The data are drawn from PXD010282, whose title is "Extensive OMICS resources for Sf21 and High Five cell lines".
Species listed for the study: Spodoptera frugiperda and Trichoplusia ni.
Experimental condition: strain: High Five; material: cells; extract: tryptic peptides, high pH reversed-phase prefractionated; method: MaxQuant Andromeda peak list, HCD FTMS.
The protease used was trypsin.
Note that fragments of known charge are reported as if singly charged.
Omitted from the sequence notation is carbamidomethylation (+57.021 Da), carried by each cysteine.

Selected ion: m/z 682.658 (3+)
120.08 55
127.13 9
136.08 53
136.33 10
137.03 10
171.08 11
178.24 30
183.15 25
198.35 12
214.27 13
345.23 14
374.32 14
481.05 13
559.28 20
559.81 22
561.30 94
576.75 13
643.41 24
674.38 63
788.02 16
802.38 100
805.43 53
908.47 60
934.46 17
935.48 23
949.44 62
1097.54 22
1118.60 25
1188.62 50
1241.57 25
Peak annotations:
* 345.23 = y3 +IGR
* 561.30 = y5 +SE
* 674.38 = y6 +L
* 805.43 = y7 +M
* 934.46 = y8 +E
* 1097.54 = y9 +Y
* 559.28 = b5
* 802.38 = b7 +NE
* 949.44 = b8 +F
* 1241.57 = b10 +YE
* 120.08 = Imm-F
* 136.08 = Imm-Y
Rank 1: RSTDVNEFYEMLSEIGR (99%)
Modified residues: none
Chemical formula: C87H136N24O31S
Theoretical neutral mass: 2044.9524 Da
Cleavages seen: 8 of 16
Measured neutral mass: 2044.952 Da
Order not shown by the fragments: R1-V5, N6-E7, S13-E14, I15-R17